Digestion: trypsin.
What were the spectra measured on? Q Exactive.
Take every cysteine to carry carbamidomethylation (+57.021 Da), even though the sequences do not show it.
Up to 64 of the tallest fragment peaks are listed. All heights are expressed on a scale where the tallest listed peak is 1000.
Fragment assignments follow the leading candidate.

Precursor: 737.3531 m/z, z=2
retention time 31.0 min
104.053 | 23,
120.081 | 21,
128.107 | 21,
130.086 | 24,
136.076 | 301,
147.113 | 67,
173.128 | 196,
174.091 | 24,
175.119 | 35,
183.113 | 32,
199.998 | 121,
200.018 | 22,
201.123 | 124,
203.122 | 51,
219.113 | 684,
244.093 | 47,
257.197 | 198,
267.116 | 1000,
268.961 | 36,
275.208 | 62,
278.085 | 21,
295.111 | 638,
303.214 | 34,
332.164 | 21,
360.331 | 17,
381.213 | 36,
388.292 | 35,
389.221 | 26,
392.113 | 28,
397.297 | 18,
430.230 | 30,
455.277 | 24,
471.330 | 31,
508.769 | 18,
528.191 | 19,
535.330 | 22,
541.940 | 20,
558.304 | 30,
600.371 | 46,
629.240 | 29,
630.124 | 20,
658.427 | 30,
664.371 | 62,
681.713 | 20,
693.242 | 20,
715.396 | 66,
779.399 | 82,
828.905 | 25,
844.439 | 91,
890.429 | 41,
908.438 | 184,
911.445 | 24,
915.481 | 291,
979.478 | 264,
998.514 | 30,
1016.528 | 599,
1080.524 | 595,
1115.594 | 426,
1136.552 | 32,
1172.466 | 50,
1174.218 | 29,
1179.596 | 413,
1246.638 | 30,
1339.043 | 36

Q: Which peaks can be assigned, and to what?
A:
y1 +K: 147.113
y2 +K: 275.208
y3 +L: 388.292
y4 +M[Oxidation]: 535.330
y5 +E: 664.371
y6 +D: 779.399
y7 +E: 908.438
y8 +A: 979.478
y9 +T: 1080.524
y10 +V: 1179.596
b2 +YM: 295.111
y1-NH3: 130.086
y2-H2O: 257.197
y4-CH4SO: 471.330
y5-CH4SO: 600.371
y6-CH4SO: 715.396
y7-CH4SO: 844.439
y7-H2O: 890.429
y8-CH4SO: 915.481
y9-CH4SO: 1016.528
y10-CH4SO: 1115.594
y11-CH4SO: 1246.638
a2: 267.116
internal VT-CO: 173.128
internal VT-H2O: 183.113
internal VT: 201.123
internal MVT: 332.164
internal M[Oxidation]LK: 389.221
internal DEM[Oxidation]: 392.113
immonium M: 104.053
immonium Y: 136.076

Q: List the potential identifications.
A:
1. YMVTAEDEM[Oxidation]LKK (prob. 0.99)